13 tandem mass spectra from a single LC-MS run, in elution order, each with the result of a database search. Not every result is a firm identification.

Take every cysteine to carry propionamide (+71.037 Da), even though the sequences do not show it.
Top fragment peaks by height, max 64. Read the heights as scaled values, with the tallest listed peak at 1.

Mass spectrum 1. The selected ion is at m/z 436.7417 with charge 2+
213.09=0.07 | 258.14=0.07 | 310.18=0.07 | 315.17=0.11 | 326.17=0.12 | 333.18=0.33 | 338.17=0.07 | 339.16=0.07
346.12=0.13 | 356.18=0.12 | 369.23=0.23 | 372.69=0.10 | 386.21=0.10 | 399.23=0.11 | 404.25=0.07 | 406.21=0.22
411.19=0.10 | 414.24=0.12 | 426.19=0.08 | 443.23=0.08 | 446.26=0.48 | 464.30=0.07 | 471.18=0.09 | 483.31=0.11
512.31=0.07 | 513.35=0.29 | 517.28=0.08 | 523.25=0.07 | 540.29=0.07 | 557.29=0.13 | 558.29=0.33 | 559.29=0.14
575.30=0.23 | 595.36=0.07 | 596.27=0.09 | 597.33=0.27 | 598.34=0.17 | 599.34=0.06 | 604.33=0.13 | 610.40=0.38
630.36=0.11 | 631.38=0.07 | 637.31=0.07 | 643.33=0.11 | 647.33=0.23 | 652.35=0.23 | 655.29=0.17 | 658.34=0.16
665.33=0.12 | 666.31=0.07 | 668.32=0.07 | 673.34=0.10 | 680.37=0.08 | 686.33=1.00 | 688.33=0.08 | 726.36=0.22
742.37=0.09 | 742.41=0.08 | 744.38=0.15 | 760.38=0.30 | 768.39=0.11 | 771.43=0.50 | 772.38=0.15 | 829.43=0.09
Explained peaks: 333.18 y3 | 446.26 y4 | 575.30 y5 | 658.34 y6 | 771.43 y7 | 386.21 y7++ | 597.33 b6 | 726.36 b7 | 258.14 y2-H2O | 315.17 y3-H2O | 557.29 y5-H2O
Ranking:
1. TIT[Dehydrated]ELGEK - 75%
2. TITE[Dehydrated]LGEK - 10%
Same sequence; the site is what is uncertain.
Protein's organism: Homo sapiens

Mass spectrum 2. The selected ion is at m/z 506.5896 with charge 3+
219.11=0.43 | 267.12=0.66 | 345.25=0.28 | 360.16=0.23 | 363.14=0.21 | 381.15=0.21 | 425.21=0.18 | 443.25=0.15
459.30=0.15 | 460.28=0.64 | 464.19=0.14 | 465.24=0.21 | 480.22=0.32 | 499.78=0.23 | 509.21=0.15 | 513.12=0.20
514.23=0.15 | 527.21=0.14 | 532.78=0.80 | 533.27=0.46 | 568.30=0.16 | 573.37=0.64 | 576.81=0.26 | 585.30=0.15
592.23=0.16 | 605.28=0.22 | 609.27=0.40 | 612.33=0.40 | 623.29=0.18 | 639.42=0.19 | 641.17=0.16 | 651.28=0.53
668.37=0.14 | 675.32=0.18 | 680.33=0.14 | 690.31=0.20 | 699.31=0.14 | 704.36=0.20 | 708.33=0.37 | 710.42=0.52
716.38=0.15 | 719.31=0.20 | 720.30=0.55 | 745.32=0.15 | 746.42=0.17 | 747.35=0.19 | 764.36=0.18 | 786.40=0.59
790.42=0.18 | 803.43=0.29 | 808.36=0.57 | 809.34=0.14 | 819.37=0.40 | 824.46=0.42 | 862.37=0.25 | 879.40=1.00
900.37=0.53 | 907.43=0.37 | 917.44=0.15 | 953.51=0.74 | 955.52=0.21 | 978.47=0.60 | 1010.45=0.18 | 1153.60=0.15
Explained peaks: 345.25 y3 | 460.28 y4 | 573.37 y5 | 710.42 y6 | 824.46 y7 | 953.51 y8 | 576.81 y10++ | 612.33 y11++ | 443.25 y4-NH3 | 532.78 y9-NH3++ | 568.30 y10-NH3++ | 267.12 a2 | 363.14 int. ENH-H2O | 381.15 int. ENH | 480.22 int. NHID | 509.21 int. QENH
Ranking:
1. YMAAQENHIDVVK - 99%
Explained intensity: 33%
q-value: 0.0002
Protein's organism: Homo sapiens
Residues the ladder does not order: Y1-M2, A4-Q5, V11-K13

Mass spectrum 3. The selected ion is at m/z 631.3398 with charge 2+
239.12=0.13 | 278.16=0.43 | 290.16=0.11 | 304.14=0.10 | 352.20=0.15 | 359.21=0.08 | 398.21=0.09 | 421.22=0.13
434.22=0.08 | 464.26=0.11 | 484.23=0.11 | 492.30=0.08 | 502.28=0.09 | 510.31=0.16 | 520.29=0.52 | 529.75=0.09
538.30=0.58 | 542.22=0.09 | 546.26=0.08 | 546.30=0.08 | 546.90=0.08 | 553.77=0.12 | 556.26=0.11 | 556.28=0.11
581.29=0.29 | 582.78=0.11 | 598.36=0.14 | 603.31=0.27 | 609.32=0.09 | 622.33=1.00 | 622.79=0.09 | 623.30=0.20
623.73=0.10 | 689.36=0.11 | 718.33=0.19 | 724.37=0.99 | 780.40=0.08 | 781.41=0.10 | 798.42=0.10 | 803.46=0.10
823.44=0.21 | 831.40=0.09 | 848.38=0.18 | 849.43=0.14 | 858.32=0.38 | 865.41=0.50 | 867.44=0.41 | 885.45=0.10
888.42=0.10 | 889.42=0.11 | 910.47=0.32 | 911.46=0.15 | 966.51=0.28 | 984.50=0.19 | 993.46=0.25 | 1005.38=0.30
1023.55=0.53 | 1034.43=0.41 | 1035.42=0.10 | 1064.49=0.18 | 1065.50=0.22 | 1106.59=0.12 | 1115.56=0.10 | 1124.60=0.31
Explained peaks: 278.16 y2 | 464.26 y4 | 724.37 y6 | 823.44 y7 | 910.47 y8 | 1023.55 y9 | 1124.60 y10 | 352.20 b3 | 538.30 b5 | 798.42 b7 | 885.45 b8 | 1115.56 b10 | 359.21 y3-H2O | 1106.59 y10-H2O | 421.22 b4-H2O | 520.29 b5-H2O | 780.40 b7-H2O | 867.44 b8-H2O | 434.22 b8-H2O++ | 966.51 b9-H2O | 622.33 precursor-H2O++
Ranking:
1. HTISVPYSVMK - 99%
Explained intensity: 50%
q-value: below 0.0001
Protein's organism: Homo sapiens
Residues the ladder does not order: P6-Y7

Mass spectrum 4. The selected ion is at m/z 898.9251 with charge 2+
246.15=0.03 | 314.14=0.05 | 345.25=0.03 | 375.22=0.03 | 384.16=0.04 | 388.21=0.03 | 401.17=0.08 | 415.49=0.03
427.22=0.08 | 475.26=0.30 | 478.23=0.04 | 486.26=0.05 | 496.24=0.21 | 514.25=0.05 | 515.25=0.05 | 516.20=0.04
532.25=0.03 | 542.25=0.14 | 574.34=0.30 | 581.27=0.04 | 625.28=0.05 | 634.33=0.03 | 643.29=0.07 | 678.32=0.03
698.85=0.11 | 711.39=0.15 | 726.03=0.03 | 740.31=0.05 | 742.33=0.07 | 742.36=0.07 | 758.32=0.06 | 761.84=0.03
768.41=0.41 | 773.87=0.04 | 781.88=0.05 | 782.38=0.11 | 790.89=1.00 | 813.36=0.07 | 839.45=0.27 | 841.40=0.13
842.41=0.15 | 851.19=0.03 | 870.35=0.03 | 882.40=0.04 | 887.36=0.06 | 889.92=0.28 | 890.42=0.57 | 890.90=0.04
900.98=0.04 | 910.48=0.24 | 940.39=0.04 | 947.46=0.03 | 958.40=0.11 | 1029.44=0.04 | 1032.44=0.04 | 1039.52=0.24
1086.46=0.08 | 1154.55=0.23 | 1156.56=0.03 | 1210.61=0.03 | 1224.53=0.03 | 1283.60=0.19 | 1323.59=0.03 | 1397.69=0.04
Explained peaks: 246.15 y2 | 475.26 y4 | 574.34 y5 | 711.39 y6 | 768.41 y7 | 839.45 y8 | 910.48 y9 | 1039.52 y10 | 1154.55 y11 | 1283.60 y12 | 698.85 y13++ | 742.36 y14++ | 790.89 y15++ | 841.40 y16++ | 314.14 b3 | 401.17 b4 | 514.25 b5 | 643.29 b6 | 758.32 b7 | 887.36 b8 | 958.40 b9 | 1029.44 b10 | 1086.46 b11 | 781.88 y15-H2O++ | 782.38 y15-NH3++ | 496.24 b5-H2O | 625.28 b6-H2O | 740.31 b7-H2O | 940.39 b9-H2O | 486.26 a5 | 889.92 precursor-H2O++ | 890.42 precursor-NH3++ | 427.22 int. PSLE | 542.25 int. PSLED
Ranking:
1. DTPSLEDEAAGHVTQAR - 99%
Explained intensity: 83%
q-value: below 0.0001
Residues the ladder does not order: T14-Q15, A16-R17

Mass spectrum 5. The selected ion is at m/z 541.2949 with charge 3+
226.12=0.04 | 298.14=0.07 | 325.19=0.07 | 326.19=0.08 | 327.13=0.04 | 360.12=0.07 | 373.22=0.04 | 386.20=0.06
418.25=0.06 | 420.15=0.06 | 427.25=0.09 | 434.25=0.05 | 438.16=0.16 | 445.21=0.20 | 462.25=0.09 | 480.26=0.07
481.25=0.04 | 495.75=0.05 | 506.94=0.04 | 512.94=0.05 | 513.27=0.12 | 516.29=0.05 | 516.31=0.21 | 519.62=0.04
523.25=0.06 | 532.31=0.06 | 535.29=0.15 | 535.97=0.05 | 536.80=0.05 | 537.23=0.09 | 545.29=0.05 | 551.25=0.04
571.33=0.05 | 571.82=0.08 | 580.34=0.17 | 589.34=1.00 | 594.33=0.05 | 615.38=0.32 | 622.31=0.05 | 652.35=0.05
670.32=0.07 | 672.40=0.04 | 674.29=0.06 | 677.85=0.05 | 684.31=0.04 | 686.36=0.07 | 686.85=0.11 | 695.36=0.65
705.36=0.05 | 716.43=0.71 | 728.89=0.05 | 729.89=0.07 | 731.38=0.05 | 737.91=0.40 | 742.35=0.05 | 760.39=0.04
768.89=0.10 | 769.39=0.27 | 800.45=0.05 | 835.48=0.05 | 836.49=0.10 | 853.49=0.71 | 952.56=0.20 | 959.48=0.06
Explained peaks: 516.31 y4 | 615.38 y5 | 716.43 y6 | 853.49 y7 | 427.25 y7++ | 952.56 y8 | 589.34 y10++ | 737.91 y13++ | 445.21 b4 | 670.32 b6 | 769.39 b7 | 386.20 y3-NH3 | 835.48 y7-H2O | 532.31 y9-NH3++ | 580.34 y10-H2O++ | 728.89 y13-H2O++ | 535.29 precursor-H2O+++ | 226.12 int. PQ | 325.19 int. PQV | 462.25 int. PQVH
Ranking:
1. FLS[Dehydrated]DPQVHTVLVER - 45%
2. FLSD[Dehydrated]PQVHTVLVER - 40%
Same sequence; the site is what is uncertain.
Protein's organism: Homo sapiens

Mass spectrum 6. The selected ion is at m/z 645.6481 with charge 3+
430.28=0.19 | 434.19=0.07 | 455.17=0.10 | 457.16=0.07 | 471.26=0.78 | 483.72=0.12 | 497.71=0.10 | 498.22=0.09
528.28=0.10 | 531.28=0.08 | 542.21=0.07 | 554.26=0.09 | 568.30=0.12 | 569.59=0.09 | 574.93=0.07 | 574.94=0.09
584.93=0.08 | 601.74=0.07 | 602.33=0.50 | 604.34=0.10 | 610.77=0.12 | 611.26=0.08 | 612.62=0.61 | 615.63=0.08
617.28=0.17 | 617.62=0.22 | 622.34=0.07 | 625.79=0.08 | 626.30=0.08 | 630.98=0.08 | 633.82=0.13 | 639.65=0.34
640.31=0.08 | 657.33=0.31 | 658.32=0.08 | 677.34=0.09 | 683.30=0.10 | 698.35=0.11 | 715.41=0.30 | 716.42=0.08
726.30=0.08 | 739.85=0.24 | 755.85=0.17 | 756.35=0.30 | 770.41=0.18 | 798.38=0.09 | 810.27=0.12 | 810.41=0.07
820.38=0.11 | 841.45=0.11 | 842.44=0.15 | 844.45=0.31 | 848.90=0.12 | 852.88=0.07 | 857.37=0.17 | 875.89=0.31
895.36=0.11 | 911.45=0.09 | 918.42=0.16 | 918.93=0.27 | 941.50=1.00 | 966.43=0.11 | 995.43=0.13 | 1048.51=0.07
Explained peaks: 430.28 y4 | 602.33 y6 | 715.41 y7 | 844.45 y8 | 941.50 y9 | 471.26 y9++ | 568.30 y11++ | 633.82 y12++ | 698.35 y13++ | 755.85 y14++ | 820.38 y15++ | 918.42 y17++ | 612.62 y17+++ | 857.37 b8 | 497.71 b9++ | 610.77 b11++ | 528.28 y5-NH3 | 531.28 y10-NH3++ | 852.88 y16-H2O++ | 639.65 precursor-H2O+++ | 455.17 int. EMGH | 457.16 int. T[Dehydrated]EDE | 756.35 y14++ iso1
Ranking:
1. VLT[Dehydrated]EDEMGHPEIGDAIAR - 75%
2. VLTE[Dehydrated]DEMGHPEIGDAIAR - 10%
Same sequence; the site is what is uncertain.
Protein's organism: Homo sapiens

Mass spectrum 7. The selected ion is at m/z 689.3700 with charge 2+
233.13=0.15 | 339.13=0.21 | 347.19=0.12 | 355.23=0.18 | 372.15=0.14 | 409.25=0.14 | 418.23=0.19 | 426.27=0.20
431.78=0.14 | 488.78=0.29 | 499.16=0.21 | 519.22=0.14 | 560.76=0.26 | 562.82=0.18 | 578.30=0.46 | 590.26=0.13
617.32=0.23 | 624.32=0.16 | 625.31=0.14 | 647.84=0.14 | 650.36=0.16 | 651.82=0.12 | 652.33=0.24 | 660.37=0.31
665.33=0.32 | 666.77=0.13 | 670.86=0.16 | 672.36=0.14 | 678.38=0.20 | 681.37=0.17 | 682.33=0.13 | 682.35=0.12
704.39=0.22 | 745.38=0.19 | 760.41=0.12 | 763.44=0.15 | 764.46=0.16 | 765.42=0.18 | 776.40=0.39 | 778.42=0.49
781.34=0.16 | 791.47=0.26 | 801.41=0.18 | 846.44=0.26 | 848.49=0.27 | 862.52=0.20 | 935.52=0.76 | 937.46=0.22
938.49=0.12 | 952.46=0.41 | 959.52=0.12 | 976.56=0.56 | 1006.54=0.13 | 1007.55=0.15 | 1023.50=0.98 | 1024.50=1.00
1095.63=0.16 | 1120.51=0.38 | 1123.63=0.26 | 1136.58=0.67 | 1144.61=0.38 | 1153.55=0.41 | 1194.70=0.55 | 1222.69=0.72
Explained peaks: 578.30 y5 | 665.33 y6 | 778.42 y7 | 952.46 y8 | 1023.50 y9 | 1136.58 y10 | 355.23 b3 | 426.27 b4 | 760.41 y7-H2O | 1024.50 y9 iso1
Ranking:
1. IQLACLSCGLSK - 99%
Explained intensity: 28%
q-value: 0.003
Protein's organism: Homo sapiens
Residues the ladder does not order: I1-Q2, C8-K12

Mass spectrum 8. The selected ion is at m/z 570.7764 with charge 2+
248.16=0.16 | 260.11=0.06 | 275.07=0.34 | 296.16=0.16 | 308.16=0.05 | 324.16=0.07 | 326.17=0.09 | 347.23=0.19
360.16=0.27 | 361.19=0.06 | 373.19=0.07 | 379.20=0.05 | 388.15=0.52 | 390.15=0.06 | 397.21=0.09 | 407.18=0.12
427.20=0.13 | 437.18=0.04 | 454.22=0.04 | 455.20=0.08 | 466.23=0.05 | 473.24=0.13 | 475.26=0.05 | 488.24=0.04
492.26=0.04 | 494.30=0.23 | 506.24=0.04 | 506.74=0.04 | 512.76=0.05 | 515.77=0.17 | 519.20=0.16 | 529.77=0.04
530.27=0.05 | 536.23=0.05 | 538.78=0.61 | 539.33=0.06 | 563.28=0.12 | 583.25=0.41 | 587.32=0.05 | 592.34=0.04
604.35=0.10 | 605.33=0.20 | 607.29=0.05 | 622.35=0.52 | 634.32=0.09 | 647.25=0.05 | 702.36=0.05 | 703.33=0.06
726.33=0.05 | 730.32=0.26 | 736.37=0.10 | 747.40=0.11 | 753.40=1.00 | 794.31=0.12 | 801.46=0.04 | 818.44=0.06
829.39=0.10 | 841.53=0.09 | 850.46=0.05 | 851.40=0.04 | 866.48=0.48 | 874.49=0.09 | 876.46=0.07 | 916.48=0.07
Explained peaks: 248.16 y2 | 347.23 y3 | 494.30 y4 | 622.35 y5 | 753.40 y6 | 866.48 y7 | 275.07 b2 | 388.15 b3 | 519.20 b4 | 647.25 b5 | 794.31 b6 | 604.35 y5-H2O | 605.33 y5-NH3 | 736.37 y6-NH3 | 360.16 a3 | 260.11 int. MQ | 373.19 int. LMQ | 407.18 int. MQF | 506.24 int. MQFV
Ranking:
1. [Formyl]-DMLMQFVTK - 90%
Explained intensity: 53%
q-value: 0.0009
Protein's organism: Homo sapiens
Residues the ladder does not order: D1-M2, T8-K9

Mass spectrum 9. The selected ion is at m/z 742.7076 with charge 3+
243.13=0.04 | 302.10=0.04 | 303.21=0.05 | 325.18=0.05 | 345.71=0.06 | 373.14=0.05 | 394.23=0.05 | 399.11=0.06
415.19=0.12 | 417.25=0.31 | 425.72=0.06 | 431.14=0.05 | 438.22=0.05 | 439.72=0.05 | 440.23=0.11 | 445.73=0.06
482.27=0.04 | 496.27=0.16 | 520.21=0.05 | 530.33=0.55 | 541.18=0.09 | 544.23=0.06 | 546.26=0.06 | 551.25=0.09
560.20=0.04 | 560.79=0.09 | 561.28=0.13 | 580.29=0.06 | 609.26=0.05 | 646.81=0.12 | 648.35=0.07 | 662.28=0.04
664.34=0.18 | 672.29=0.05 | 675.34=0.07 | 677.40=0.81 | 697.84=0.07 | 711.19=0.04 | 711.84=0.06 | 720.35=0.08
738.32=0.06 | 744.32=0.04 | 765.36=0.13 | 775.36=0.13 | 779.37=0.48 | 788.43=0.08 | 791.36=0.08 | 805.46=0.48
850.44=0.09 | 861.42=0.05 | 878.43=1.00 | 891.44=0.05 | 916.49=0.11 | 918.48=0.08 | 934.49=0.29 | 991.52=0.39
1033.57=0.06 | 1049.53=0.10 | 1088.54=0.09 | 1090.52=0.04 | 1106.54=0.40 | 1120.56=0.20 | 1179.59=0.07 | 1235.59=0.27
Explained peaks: -
Ranking: not identified

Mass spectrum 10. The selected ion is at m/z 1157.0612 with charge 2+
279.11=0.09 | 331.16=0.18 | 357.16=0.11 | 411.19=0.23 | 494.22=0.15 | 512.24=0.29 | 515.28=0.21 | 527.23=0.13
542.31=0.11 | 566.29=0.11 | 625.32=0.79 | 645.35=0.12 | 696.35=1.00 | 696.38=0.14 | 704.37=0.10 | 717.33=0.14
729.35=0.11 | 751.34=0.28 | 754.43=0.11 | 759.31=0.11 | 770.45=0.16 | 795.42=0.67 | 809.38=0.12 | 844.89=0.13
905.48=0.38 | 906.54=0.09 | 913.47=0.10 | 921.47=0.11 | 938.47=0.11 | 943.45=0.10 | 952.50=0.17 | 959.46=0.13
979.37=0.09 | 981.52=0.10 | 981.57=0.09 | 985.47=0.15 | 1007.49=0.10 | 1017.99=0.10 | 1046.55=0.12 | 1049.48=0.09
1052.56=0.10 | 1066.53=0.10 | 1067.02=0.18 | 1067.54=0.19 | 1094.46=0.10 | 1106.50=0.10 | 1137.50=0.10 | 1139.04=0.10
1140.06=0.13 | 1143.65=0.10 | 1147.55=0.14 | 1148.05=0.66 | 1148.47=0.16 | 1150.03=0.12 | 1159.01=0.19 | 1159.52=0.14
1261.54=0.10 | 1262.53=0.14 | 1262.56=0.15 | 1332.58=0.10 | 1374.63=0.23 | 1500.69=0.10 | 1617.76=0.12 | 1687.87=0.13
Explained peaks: 411.19 y3 | 512.24 y4 | 625.32 y5 | 696.35 y6 | 795.42 y7 | 981.52 y9 | 1052.56 y10 | 1148.47 b9 | 1261.54 b10 | 1332.58 b11 | 1617.76 b14 | 809.38 b14++ | 844.89 b15++ | 1066.53 b19++ | 494.22 y4-H2O | 1500.69 b13-H2O | 751.34 b13-NH3++ | 943.45 b17-NH3++ | 1007.49 b18-NH3++ | 1148.05 precursor-H2O++ | 331.16 int. TQT | 1262.56 b10 iso1
Ranking:
1. VENHYDFQDIASVVALTQTY - 90%
Explained intensity: 51%
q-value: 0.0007
Protein's organism: Homo sapiens
Residues the ladder does not order: V1-D9, S12-V13, Q18-T19

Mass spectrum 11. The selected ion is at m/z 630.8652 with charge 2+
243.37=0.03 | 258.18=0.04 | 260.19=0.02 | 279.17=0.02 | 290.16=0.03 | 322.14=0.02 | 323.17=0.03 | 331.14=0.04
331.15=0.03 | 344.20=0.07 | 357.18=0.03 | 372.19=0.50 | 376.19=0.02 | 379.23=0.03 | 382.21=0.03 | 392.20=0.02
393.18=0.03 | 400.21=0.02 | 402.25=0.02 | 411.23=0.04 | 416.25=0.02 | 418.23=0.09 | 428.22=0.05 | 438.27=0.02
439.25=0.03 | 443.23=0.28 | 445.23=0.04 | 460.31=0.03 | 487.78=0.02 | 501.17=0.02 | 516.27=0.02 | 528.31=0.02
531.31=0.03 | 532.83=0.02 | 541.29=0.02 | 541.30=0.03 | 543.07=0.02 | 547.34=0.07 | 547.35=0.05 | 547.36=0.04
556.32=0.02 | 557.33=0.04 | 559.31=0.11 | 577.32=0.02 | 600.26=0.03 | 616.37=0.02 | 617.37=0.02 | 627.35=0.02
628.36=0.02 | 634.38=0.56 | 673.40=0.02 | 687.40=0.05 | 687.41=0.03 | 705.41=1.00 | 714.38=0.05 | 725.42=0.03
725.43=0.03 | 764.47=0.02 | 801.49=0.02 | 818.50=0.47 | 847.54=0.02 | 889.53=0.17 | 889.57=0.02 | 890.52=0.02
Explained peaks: 260.19 y2 | 460.31 y4 | 547.35 y5 | 634.38 y6 | 705.41 y7 | 818.50 y8 | 889.53 y9 | 372.19 b3 | 443.23 b4 | 556.32 b5 | 627.35 b6 | 714.38 b7 | 616.37 y6-H2O | 687.40 y7-H2O | 344.20 a3
Ranking:
1. [Glu->pyro-Glu]-EFLALASSSLLK - 75%

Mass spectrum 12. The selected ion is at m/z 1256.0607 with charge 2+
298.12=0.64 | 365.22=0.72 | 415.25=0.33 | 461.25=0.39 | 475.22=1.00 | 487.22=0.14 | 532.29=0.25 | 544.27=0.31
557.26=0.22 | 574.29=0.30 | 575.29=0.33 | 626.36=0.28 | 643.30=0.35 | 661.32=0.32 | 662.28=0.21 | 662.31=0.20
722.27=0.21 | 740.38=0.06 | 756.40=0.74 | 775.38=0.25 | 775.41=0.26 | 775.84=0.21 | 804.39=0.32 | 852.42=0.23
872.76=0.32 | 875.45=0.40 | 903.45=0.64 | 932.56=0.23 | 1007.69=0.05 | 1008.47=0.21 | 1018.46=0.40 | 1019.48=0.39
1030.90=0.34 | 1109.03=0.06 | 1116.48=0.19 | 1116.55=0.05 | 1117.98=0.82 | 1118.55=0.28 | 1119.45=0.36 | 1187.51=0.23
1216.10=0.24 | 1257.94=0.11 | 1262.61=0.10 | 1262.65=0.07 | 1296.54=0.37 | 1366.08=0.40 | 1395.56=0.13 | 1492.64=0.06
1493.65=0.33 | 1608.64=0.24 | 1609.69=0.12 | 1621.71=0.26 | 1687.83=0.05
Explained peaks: 461.25 y3 | 532.29 y4 | 775.38 y6 | 1492.64 y12 | 475.22 b4 | 574.29 b5 | 661.32 b6 | 903.45 b8 | 1018.46 b9 | 1262.61 b11 | 1116.48 y9-NH3 | 643.30 b6-H2O | 756.40 b7-H2O | 575.29 b5 iso1 | 1493.65 y12 iso1
Ranking:
1. DYPVVSIEDPFDQDDWGAWQK at M+1 - 65%
2. DYPVVSIEDPFDQ[Deamidated]DDWGAWQK - 20%
The 1 Da shift has two readings: isotope or deamidation.
Protein's organism: Homo sapiens

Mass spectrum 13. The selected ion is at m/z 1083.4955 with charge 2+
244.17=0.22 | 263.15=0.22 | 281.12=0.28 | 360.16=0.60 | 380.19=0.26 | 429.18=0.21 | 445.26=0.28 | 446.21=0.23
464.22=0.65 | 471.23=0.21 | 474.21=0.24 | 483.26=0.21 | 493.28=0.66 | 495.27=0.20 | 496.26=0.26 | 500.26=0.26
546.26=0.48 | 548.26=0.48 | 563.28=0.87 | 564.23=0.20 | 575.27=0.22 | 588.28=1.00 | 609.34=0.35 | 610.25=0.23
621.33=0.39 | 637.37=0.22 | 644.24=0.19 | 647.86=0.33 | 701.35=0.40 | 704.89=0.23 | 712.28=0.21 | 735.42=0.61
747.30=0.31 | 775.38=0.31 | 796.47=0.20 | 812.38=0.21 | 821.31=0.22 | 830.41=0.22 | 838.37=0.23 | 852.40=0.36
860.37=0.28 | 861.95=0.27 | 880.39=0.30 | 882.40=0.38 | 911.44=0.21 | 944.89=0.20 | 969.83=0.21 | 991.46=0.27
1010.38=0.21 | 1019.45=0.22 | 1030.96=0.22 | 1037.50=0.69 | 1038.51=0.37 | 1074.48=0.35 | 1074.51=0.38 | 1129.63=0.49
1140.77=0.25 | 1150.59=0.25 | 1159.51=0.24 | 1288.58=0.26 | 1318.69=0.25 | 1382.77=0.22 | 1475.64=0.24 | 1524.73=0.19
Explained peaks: 464.22 y4 | 563.28 y5 | 991.46 y9 | 360.16 b3 | 588.28 b5 | 701.35 b6 | 830.41 b7 | 1074.48 b9 | 1288.58 b11 | 446.21 y4-H2O | 546.26 y5-NH3 | 860.37 y8-H2O | 1074.51 y10-H2O | 812.38 b7-H2O | 474.21 int. EVMN
Ranking:
1. MDLIDLEDETIDAEVMNSL - 99%
Explained intensity: 32%
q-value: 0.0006
Protein's organism: Homo sapiens
Residues the ladder does not order: M1-L3, I4-D5, D8-E9, D12-E14, M16-L19

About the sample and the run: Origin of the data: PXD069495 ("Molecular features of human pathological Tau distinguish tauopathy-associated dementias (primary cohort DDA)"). Derived from Homo sapiens. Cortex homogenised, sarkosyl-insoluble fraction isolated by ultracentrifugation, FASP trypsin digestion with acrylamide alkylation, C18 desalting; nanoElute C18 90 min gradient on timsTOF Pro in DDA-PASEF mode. Experimental condition: material: cerebral cortex; clinical group: chronic traumatic encephalopathy; extract: sarkosyl-insoluble fraction. The peptides come from proteins digested with trypsin. Acquisition instrument: timsTOF Pro.